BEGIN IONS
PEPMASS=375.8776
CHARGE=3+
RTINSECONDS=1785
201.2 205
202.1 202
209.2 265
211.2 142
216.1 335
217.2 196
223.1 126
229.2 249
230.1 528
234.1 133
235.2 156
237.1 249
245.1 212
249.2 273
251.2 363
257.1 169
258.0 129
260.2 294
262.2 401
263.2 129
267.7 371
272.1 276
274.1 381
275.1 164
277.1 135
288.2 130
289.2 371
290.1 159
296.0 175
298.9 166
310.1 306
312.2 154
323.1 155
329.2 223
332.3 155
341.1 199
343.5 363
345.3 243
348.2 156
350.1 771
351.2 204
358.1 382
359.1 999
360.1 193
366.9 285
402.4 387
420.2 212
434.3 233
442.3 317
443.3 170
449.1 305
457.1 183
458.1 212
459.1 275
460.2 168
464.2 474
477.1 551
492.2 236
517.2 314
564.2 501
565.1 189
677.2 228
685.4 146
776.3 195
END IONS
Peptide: VLHVLSGMNR (very strong, 99%)
Mods: none | Chemical formula: C48H84N16O13S | Error: -1.3 ppm | Backbone bonds with an ion: 7 of 9 | Protein: Putative glycosyltransferase EpsF (epsF, P71055) | Organism: Bacillus subtilis | Precursor neutral mass: 1124.611 Da | Order taken from the database: V1-L2, N9-R10
Marked peaks: y2+ at 289.2, b3+ at 350.1, b3+ isotope at 351.2, y3+ at 420.2, b4+ at 449.1, y8++ at 457.1, y4-H2O+ at 459.1, y4+ at 477.1, y5+ at 564.2, y5+ isotope at 565.1, y6+ at 677.2, y7+ at 776.3

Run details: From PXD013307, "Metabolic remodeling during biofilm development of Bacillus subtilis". The sample is from Bacillus subtilis subsp. subtilis NCIB 3610 = ATCC 6051 = DSM 10. Proteins were subjected to digestion with trypsin. The fragments were produced by HCD. Low-resolution MS/MS; allow 0.5 m/z on fragment masses.